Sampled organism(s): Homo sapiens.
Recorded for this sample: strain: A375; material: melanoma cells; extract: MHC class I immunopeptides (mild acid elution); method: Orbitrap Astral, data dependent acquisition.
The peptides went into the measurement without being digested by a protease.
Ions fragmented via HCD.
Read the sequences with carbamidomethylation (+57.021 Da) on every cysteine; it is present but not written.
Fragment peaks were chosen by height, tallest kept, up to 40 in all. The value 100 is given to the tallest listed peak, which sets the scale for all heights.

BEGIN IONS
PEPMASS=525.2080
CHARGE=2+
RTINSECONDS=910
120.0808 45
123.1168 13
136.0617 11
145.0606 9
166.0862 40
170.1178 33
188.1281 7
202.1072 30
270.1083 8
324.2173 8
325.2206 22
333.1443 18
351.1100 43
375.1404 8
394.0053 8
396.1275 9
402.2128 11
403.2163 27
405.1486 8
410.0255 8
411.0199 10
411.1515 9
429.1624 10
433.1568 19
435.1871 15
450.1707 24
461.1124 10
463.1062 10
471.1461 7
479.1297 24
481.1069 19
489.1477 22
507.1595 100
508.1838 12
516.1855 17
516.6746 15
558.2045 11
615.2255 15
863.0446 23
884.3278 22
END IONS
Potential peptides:
1. DPSEEGPGDF: probable, 90%
Modifications: none
Chemical formula: C44H60N10O20
Calculated mass: 1048.3985 Da
Intensity explained: 23%
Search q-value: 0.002
Protein's organism: Homo sapiens
Residues the ladder does not order: D1-E4, P7-D9
Peak assignments: [(120.0808, "immonium F"), (166.0862, "y1+"), (270.1083, "PGD internal"), (411.1515, "b4-H2O+"), (429.1624, "b4+"), (435.1871, "y4+"), (558.2045, "b5+"), (615.2255, "b6+"), (884.3278, "b9+")]